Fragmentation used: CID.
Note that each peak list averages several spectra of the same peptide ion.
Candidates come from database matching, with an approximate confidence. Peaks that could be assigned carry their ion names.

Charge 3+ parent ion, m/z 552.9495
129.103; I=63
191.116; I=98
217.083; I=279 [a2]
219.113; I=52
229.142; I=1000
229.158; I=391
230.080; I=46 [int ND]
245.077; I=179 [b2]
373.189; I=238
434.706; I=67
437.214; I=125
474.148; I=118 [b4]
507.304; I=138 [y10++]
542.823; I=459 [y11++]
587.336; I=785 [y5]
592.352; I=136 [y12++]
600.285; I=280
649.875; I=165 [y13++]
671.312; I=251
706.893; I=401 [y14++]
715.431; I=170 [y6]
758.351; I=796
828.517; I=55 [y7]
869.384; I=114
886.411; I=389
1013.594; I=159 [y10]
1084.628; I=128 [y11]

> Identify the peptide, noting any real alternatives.
DENDVAGGAIKPFPAR
ID confidence: almost certain

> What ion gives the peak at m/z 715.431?
The m/z 715.431 peak is y6, meaning the last 6 residues (KPFPAR), charge 1+.

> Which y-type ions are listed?
y5, y6, y7, y10, y11, y12, y13 and y14.

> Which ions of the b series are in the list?
b2 and b4.